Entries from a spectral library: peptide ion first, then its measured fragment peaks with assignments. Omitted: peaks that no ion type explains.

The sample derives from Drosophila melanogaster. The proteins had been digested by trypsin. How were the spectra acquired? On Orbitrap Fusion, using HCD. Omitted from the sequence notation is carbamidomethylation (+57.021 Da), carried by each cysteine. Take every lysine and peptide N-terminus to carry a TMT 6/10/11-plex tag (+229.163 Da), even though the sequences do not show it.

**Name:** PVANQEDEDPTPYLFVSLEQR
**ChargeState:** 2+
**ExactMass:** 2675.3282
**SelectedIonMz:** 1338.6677
# mz	Abundance	assignment
112.087	6	imm R-NH3
120.081	4	imm F
136.076	5	imm Y
143.117	4	int VA-CO
158.092	7	y1-NH3
171.113	4	int VA
175.119	42	y1
230.169	100	intact tag
233.128	12	int PY-CO
243.109	6	int NQ
243.133	4	int LE
245.076	3	int ED
258.108	6	int QE
261.123	14	int PY
286.151	8	y2-NH3
303.177	43	y2
314.134	5	int DPT
374.207	20	int PYL
398.296	42	a2
426.291	53	b2
432.219	5	y3
469.334	9	a3
497.329	33	b3
521.276	6	int PYLF
545.302	5	y4
583.378	6	a4
611.372	22	b4
632.334	16	y5
711.435	8	a5
731.404	8	y6
739.427	19	b5
868.472	14	b6
878.474	14	y7
983.493	19	b7
984.500	20	b7 isotope
991.553	6	y8
1095.519	6	b8-NH3
1112.539	12	b8
1113.543	12	b8 isotope
1209.546	5	b9-H2O
1210.550	13	b9-NH3
1227.568	41	b9
1251.672	8	y10
1408.648	7	b11-NH3
1425.664	9	b11
1426.669	13	b11 isotope
1432.746	6	y12-NH3
1433.755	7	y12-NH3 isotope
1449.773	64	y12
END
Est. probability: 99%